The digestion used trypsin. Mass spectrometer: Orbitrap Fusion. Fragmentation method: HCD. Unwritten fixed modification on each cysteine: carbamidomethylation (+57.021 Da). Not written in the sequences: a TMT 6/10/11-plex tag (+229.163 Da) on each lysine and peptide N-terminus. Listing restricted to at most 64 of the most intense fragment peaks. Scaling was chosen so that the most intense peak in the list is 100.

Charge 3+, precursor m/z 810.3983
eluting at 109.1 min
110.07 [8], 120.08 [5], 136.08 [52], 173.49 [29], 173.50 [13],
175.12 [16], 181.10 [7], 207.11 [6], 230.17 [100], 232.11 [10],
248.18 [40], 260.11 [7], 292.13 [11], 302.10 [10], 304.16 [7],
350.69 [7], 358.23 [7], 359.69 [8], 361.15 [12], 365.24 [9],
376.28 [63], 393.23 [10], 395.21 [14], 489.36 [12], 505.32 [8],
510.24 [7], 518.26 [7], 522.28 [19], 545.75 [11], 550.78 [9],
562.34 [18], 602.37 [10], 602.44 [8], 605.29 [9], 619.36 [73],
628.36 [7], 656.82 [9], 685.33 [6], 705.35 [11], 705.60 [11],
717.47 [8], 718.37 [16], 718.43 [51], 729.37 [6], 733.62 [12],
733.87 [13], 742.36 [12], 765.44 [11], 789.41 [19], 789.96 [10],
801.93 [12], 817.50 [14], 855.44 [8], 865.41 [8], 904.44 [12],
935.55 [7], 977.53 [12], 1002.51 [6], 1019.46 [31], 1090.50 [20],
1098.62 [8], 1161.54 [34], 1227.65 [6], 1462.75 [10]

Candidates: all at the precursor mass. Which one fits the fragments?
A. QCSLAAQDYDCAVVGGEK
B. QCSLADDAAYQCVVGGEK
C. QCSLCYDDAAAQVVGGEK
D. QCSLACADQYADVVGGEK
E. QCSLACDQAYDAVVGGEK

QCSLADDAAYQCVVGGEK (B).

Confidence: confident
Fragment ions:
230.17  intact tag
619.36  y4
376.28  y1
136.08  immonium Y
718.43  y5
1161.54  b9
1019.46  b7
1090.50  b8
789.41  b5
562.34  y3
718.37  b4
817.50  y6
977.53  y7
361.15  internal CSL
904.44  b6
292.13  internal YQ
302.10  internal ADD
232.11  internal CV-CO
605.29  b3
505.32  y2
260.11  internal CV
358.23  b1
518.26  b2